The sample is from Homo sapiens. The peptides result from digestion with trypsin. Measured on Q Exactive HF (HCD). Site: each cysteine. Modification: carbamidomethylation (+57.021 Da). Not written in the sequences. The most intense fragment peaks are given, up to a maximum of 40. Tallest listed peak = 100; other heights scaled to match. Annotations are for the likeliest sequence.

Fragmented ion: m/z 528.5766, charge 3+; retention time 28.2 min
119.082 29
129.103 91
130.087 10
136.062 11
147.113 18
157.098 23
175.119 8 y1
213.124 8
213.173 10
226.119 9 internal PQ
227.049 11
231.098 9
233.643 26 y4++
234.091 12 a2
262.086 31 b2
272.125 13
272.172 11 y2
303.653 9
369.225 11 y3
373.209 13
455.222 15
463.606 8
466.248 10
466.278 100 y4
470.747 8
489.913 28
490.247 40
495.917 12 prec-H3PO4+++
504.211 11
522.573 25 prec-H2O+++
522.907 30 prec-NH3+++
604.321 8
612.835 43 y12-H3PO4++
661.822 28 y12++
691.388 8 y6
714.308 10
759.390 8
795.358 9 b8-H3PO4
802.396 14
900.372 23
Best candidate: TCGPRPGS(ph)PQPPPR [90%]
Precursor error: +0.3 ppm
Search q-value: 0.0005
Source protein: Dendrin (DDN, O94850)
Protein positions: 70-83
Neutral mass: 1582.708 Da